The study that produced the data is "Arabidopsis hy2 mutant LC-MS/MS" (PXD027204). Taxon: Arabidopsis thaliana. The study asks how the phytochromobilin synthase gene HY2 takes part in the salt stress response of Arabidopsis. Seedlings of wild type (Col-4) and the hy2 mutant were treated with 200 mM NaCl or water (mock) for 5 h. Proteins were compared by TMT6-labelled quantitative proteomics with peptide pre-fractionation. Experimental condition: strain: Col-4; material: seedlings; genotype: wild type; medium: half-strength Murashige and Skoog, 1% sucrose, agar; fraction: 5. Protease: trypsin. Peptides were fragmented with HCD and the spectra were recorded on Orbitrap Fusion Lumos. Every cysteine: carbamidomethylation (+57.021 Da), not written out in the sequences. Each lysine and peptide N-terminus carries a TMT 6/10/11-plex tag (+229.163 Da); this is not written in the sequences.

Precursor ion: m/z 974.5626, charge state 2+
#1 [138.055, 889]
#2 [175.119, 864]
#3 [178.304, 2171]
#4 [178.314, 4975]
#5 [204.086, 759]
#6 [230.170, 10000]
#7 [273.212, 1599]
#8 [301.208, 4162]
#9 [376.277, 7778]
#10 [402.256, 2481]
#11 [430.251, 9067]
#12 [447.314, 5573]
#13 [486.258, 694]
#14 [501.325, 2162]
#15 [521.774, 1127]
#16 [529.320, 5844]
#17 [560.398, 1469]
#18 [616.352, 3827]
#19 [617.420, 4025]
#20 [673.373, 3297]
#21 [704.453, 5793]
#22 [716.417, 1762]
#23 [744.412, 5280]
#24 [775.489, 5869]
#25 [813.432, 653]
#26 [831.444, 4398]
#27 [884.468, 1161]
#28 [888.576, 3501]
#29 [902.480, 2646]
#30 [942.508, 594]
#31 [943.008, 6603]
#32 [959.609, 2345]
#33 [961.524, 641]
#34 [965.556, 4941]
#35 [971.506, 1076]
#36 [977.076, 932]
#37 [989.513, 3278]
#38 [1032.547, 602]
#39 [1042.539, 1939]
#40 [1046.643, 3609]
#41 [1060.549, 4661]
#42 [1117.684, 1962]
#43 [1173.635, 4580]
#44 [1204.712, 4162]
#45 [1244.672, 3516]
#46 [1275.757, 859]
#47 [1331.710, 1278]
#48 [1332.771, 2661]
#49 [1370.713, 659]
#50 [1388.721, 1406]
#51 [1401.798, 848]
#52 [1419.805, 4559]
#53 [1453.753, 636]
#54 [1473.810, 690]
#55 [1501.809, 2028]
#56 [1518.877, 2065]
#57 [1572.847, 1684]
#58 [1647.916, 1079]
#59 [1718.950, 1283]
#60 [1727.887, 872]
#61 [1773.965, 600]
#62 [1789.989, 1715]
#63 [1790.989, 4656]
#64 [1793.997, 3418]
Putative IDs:
- AEVSGASASALASGLAK, 99%
PTMs: only the fixed ones; Chemical formula: C78[13C]8H148N20[15N]2O28; Explained intensity: 82%; Backbone bonds with an ion: 16 of 16; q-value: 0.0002; Neutral mass: 1947.111 Da; Order taken from the database: none
Fragment ions:
ion	m/z
tag ion	230.170
b2	430.251
y1	376.277
y6	775.489
b3	529.320
y5	704.453
y2	447.314
b6	744.412
precursor-H2O++	965.556
b10	1060.549
b11	1173.635
y14	1419.805
b7	831.444
b1	301.208
y11	1204.712
y4	617.420
b4	616.352
y9	1046.643
b12	1244.672
y7	888.576
b5	673.373
b9	989.513
y13	1332.771
b8	902.480
a2	402.256
y8	959.609
a3	501.325
y15	1518.877
b15	1501.809
y10	1117.684
b10-H2O	1042.539
a6	716.417
b16	1572.847
a1	273.212
y3	560.398
b14	1388.721
b13	1331.710
b8-H2O	884.468
y16	1647.916
b9-H2O	971.506
y12	1275.757
y14-H2O	1401.798
a15	1473.810
b14-H2O	1370.713
b7-H2O	813.432
a9	961.524